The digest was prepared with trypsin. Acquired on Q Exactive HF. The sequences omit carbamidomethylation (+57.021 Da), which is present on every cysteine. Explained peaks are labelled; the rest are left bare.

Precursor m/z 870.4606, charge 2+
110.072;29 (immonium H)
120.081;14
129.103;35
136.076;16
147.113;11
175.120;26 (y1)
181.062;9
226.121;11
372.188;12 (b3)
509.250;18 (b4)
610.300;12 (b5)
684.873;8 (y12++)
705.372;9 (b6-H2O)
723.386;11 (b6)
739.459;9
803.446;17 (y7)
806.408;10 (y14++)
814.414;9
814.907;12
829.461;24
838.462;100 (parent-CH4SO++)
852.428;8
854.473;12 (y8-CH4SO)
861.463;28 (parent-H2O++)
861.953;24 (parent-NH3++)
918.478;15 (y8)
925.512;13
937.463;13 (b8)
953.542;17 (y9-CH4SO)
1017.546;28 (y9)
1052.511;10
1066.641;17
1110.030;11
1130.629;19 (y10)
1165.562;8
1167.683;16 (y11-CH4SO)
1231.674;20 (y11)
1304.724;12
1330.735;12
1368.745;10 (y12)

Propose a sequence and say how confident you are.
KQDHTIVDTVLM(+15.99)APR
Match confidence: 99%
Other candidates: none close

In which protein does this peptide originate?
Integrin beta-4 (ITGB4, P16144), residues 878 to 892.

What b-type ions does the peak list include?
b3, b4, b5, b6 and b8.

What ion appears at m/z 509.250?
The annotation at m/z 509.250 is b4, which stands for the first 4 residues (KQDH), charge 1+.